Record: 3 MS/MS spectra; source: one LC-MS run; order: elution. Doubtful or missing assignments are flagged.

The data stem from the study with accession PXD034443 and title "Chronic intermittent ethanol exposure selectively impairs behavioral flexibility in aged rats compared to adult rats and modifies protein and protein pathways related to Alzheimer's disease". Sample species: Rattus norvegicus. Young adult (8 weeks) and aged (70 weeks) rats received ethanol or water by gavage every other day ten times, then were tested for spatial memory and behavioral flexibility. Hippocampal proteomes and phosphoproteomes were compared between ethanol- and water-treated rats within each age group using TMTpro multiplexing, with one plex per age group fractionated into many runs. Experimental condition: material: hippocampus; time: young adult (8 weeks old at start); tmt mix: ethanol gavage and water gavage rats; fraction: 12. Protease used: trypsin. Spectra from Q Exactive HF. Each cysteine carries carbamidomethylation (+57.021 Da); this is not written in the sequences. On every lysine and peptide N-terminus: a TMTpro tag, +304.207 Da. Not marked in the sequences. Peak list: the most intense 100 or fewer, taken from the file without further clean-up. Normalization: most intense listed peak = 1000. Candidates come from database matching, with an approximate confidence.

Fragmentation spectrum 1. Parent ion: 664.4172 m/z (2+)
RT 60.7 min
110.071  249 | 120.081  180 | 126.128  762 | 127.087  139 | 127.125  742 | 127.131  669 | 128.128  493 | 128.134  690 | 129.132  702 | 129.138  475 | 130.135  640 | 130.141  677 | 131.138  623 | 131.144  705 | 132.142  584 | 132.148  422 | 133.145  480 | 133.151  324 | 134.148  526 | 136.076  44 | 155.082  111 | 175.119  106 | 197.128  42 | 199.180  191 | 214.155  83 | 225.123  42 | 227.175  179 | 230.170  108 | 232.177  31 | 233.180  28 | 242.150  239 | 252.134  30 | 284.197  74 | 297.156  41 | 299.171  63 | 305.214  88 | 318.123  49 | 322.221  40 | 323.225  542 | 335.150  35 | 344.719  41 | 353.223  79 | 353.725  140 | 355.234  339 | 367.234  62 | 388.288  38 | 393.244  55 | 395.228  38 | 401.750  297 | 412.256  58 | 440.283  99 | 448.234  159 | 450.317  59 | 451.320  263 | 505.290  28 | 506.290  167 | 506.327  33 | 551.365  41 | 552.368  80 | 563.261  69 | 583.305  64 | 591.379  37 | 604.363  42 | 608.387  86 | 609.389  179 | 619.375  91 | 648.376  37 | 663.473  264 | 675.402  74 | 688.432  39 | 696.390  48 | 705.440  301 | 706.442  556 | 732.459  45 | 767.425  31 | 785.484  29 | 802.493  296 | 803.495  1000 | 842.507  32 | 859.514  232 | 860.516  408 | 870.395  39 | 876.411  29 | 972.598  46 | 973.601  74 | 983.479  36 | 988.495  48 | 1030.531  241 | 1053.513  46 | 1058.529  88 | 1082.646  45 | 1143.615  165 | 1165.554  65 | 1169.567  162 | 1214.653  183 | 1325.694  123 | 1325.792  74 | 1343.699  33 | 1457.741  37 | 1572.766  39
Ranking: no confident match

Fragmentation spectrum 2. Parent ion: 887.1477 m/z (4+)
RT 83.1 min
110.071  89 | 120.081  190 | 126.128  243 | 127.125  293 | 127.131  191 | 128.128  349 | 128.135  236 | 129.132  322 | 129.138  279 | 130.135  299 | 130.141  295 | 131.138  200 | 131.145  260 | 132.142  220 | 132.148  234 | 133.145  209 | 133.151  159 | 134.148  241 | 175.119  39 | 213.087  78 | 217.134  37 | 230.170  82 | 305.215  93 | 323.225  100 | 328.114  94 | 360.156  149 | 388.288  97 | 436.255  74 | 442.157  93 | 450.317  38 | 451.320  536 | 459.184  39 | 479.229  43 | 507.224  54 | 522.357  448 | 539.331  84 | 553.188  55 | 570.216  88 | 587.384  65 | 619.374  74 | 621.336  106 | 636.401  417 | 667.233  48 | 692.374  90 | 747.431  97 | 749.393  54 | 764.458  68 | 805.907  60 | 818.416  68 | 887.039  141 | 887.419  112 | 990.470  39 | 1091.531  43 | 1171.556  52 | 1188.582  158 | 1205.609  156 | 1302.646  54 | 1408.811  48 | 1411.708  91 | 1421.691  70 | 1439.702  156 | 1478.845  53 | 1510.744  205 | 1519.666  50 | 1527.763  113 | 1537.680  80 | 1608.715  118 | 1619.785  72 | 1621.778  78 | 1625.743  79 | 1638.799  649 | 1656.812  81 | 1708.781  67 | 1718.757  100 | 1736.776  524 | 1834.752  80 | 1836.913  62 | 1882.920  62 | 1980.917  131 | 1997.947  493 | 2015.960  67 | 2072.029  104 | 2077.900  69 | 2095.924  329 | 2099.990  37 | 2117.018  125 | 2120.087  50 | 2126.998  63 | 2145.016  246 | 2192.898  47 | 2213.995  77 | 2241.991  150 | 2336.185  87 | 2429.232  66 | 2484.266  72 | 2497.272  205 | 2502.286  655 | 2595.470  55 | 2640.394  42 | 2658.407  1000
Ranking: none found

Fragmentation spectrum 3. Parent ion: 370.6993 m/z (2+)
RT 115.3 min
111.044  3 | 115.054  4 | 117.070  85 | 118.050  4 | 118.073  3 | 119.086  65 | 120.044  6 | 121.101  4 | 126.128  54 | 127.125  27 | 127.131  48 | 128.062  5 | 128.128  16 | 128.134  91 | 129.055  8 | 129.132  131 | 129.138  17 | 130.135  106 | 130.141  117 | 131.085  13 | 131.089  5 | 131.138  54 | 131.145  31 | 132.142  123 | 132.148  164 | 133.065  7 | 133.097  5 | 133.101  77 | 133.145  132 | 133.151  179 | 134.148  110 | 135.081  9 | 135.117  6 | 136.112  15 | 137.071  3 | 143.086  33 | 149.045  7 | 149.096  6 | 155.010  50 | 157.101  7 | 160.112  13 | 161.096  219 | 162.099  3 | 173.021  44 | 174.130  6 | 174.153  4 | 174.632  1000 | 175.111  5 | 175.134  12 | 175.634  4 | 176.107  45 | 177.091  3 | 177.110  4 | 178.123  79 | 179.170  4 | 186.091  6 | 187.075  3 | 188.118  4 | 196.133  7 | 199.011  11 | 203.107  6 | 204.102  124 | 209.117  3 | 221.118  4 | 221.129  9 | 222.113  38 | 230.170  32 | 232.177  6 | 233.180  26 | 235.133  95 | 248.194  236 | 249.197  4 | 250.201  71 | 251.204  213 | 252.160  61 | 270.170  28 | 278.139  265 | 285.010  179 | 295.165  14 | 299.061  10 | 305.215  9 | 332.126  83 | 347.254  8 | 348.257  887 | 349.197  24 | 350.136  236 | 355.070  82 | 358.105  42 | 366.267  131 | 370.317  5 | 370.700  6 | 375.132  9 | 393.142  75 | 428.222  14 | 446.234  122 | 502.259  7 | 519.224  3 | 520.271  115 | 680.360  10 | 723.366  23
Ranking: unidentified